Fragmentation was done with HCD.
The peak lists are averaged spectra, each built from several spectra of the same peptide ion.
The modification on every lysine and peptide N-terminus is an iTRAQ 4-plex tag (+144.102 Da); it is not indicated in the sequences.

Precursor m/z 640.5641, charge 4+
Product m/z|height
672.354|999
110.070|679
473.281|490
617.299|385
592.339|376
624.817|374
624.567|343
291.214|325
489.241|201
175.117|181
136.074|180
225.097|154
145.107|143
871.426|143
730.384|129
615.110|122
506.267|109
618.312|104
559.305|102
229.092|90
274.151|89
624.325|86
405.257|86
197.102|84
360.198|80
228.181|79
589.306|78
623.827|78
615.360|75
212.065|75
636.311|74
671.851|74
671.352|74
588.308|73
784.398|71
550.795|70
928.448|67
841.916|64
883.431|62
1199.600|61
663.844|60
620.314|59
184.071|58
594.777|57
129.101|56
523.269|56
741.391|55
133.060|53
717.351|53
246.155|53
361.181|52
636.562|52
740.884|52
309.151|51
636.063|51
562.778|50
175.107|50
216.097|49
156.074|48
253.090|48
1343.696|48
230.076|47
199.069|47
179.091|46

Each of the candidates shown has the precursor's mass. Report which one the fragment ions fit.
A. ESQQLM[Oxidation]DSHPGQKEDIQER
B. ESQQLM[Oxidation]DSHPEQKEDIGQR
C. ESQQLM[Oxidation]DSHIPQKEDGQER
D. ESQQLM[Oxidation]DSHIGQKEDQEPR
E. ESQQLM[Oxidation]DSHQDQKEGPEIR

B.

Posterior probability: 99%
Marked peaks: 110.07 = immonium H; 145.11 = cleaved tag; 175.12 = y1; 197.10 = internal SH-CO; 216.10 = internal SQ; 225.10 = internal SH; 246.16 = a1; 274.15 = b1; 360.20 = y3; 361.18 = b2; 473.28 = y4; 489.24 = b3; 523.27 = y12^3; 550.80 = y8-NH3^2; 559.31 = y8^2; 588.31 = y5; 589.31 = a4; 617.30 = b4; 618.31 = b4+i; 623.83 = y9^2; 624.33 = y9^2+i; 624.57 = p-CH4SO^4; 624.82 = p-CH4SO^4+i; 636.06 = p-H2O^4; 636.31 = p-NH3^4; 636.56 = p-NH3^4+i; 663.84 = y10-NH3^2; 672.35 = y10^2; 717.35 = y6; 730.38 = b5; 740.88 = y11^2; 741.39 = y11^2+i; 784.40 = y12^2; 841.92 = y13^2; 871.43 = internal PEQKED; 928.45 = b7-CH4SO; 1343.70 = y10